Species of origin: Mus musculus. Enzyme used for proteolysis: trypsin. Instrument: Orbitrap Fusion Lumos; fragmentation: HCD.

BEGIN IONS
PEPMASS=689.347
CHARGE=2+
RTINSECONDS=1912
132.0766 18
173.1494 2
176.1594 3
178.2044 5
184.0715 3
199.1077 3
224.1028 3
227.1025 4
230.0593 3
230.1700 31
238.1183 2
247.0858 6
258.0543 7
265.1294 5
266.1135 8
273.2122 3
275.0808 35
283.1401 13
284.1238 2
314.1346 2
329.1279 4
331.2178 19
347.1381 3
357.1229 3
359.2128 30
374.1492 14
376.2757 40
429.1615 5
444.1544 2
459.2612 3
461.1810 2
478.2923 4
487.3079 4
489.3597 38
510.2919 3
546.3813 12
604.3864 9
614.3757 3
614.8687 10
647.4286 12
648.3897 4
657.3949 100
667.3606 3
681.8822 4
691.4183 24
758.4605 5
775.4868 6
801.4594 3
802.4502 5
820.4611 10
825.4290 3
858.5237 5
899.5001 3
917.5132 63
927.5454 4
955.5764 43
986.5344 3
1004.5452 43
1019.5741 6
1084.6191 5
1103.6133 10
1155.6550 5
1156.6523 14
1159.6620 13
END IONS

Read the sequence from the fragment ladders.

The neutral mass is 1376.679 Da for the 2+ precursor at m/z 689.347.

y ions read from the C-terminal end; the starting point is water plus a proton (19.018):
y1 376.2757: +357.2579 = K(+229.16)
y2 489.3597: +113.0840 = L/I
y3 604.3864: +115.0267 = D
y4 691.4183: +87.0319 = S
y5 820.4611: +129.0428 = E
y6 917.5132: +97.0521 = P
y7 1004.5452: +87.0320 = S
y8 1103.6133: +99.0681 = V
From: last y ion; to: whole peptide (MH+); difference: 274.07 = a gap that may be C(+57.02) + N (this step gives no order)

b series, N-terminal end first, starting from the mass of a proton (1.007):
b2 275.0808: +274.0735 = a gap that may be C(+57.02) + N (this step gives no order)
b3 374.1492: +99.0684 = V
b4 461.1810: +87.0318 = S

These steps get as far as [274.0735]VSPESDLK(+229.16), leaving the gaps open. L is written for L/I.

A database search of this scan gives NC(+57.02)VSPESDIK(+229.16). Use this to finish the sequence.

- NC(+57.02): calculated 274.074, observed 274.0735
Total: 1376.681 Da calculated, 1376.679 Da from the precursor.

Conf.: 0.99
Peak assignments:
376.2757	y1+
489.3597	y2+
604.3864	y3+
691.4183	y4+
820.4611	y5+
917.5132	y6+
459.2612	y6++
1004.5452	y7+
1103.6133	y8+
275.0808	b2+
374.1492	b3+
461.1810	b4+
802.4502	y5-H2O+
899.5001	y6-H2O+
986.5344	y7-H2O+
258.0543	b2-NH3+
357.1229	b3-NH3+
444.1544	b4-NH3+
247.0858	a2+
199.1077	internal PE-CO
227.1025	internal PE
314.1346	internal SPE
329.1279	internal C(+57.02)VS-H2O
347.1381	internal C(+57.02)VS
429.1615	internal PESD
230.1700	tag ion